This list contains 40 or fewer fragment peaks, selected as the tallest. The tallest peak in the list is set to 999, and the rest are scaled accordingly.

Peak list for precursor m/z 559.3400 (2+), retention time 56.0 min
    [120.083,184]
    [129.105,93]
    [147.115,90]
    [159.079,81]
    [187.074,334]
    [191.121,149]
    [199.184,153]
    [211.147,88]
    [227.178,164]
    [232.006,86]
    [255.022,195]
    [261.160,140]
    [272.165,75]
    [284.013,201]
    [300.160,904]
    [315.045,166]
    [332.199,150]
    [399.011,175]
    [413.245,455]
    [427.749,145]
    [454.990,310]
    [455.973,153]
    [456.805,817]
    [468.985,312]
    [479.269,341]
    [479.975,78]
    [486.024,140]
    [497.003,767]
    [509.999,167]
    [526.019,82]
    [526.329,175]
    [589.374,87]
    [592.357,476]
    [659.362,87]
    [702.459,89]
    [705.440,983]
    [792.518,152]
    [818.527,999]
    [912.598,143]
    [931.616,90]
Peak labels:
m/z 818.527: y_7+
m/z 705.440: y_6+
m/z 300.160: b_3+
m/z 592.357: y_5+
m/z 413.245: b_4+
m/z 479.269: y_4+
m/z 187.074: b_2+
m/z 120.083: imm(F)
m/z 526.329: b_5+
m/z 227.178: int. II
m/z 199.184: int. II-CO
m/z 332.199: y_3+
m/z 261.160: y_2+
m/z 129.105: y_1-H2O+
m/z 931.616: y_8+
m/z 147.115: y_1+
m/z 159.079: a_2+
m/z 272.165: a_3+
Proposed sequence: DAIILIFANK, probability 90%
Modified residues: none
Monoisotopic mass: 1116.6543 Da
Mass error: +10.0 ppm
Matched intensity: 56%
Measured neutral mass: 1116.665 Da

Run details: The sample was prepared from Homo sapiens. The digest was prepared with trypsin. Ions fragmented via HCD.